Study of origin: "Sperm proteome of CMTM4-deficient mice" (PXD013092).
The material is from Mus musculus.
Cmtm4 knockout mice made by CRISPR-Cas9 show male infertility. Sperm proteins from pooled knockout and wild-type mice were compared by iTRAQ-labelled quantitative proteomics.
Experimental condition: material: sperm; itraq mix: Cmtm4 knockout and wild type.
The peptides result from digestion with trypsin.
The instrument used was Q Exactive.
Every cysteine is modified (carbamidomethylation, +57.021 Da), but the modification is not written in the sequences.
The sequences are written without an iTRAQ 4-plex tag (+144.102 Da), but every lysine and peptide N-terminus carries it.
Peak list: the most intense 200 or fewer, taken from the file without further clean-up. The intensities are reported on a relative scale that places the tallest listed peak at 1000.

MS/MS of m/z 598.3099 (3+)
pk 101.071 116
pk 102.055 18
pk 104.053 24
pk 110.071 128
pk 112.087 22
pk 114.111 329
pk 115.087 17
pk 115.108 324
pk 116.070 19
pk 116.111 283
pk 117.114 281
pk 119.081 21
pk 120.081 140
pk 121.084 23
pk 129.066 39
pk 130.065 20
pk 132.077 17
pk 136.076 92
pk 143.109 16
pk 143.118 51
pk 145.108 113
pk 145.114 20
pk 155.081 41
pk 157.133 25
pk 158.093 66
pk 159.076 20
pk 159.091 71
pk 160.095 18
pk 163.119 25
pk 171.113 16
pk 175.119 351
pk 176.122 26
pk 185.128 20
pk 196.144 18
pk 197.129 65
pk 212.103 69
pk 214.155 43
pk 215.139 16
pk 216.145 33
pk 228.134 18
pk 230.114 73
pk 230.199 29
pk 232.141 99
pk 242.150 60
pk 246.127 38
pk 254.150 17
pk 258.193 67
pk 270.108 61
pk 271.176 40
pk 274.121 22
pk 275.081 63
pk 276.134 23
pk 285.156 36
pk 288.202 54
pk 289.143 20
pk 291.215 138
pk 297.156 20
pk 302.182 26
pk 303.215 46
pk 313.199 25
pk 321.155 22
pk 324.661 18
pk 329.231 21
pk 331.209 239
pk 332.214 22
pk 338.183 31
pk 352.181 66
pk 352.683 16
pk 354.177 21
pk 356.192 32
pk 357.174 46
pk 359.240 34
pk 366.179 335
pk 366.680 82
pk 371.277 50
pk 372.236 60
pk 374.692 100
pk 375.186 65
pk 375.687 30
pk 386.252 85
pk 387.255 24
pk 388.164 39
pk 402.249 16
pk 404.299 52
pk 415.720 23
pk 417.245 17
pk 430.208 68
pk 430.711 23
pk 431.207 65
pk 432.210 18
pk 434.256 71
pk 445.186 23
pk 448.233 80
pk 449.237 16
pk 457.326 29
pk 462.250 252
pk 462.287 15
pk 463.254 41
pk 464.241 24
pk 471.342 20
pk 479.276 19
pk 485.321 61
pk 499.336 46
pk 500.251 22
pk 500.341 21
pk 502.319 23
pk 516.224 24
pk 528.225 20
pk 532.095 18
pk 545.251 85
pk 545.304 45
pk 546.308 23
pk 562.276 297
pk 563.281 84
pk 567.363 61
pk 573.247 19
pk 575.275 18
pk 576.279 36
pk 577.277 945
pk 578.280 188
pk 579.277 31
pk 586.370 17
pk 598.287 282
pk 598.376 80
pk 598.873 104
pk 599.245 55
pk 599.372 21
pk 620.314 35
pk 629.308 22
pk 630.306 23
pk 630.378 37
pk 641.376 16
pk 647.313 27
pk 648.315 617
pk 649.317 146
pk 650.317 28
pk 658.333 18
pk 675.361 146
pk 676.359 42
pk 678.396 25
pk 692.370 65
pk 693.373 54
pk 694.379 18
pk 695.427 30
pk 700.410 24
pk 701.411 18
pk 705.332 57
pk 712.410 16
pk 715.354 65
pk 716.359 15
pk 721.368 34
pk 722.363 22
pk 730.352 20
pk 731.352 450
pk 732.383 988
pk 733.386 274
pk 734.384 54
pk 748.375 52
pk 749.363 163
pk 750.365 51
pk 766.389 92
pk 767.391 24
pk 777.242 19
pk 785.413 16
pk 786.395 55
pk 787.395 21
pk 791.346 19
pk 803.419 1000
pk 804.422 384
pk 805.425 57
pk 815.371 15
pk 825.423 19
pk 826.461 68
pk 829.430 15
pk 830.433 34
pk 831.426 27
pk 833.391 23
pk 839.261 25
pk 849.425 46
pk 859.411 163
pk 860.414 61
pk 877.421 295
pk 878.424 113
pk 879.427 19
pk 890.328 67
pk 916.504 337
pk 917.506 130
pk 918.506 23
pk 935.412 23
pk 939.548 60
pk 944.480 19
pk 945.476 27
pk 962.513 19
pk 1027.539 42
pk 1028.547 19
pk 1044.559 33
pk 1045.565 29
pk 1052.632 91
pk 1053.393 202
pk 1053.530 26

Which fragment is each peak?
175.119: y1 +R, 288.202: y2 +L, 448.233: y3 +C, 562.276: y4 +N, 675.361: y5 +L, 338.183: y5++, 732.383: y6 +G, 803.419: y7 +A, 916.504: y8 +I, 1044.559: y9 +Q, 232.141: b1 +S, 331.209: b2 +V, 462.250: b3 +M, 577.277: b4 +D, 648.315: b5 +A, 749.363: b6 +T, 877.421: b7 +Q, 158.093: y1-NH3, 271.176: y2-NH3, 545.251: y4-NH3, 658.333: y5-NH3, 715.354: y6-NH3, 786.395: y7-NH3, 1027.539: y9-NH3, 313.199: b2-H2O, 630.306: b5-H2O, 731.352: b6-H2O, 859.411: b7-H2O, 303.215: a2, 434.256: a3, 721.368: a6, 849.425: a7, 129.066: internal AG, 143.118: internal GL-CO, 157.133: internal IA-CO, 171.113: internal GL, 185.128: internal IA, 212.103: internal TQ-H2O, 214.155: internal QI-CO, 228.134: internal LN, 230.114: internal TQ, 242.150: internal QI, 246.127: internal CL-CO, 274.121: internal CL, 275.081: internal NC, 285.156: internal GLN, 356.192: internal AGLN, 388.164: internal LNC, 445.186: internal GLNC, 101.071: imm(Q), 104.053: imm(M), 112.087: imm(R-NH3), 145.108: tag ion, 114.111: reporter, 115.108: reporter, 116.111: reporter, 117.114: reporter, 176.122: y1 13C, 332.214: b2 13C, 449.237: y3 13C, 463.254: b3 13C, 563.281: y4 13C, 578.280: b4 13C, 649.317: b5 13C, 650.317: b5 13C2, 676.359: y5 13C, 716.359: y6-NH3 13C, 733.386: y6 13C, 734.384: y6 13C2, 750.365: b6 13C, 787.395: y7-NH3 13C, 804.422: y7 13C, 805.425: y7 13C2, 860.414: b7-H2O 13C, 878.424: b7 13C, 879.427: b7 13C2, 917.506: y8 13C, 918.506: y8 13C2, 1028.547: y9-NH3 13C, 1045.565: y9 13C

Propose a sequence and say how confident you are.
{"SVMDATQIAGLNCLR": "99%"}

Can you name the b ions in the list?
b1, b2, b3, b4, b5, b6 and b7.

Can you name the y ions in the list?
y1, y2, y3, y4, y5, y6, y7, y8 and y9.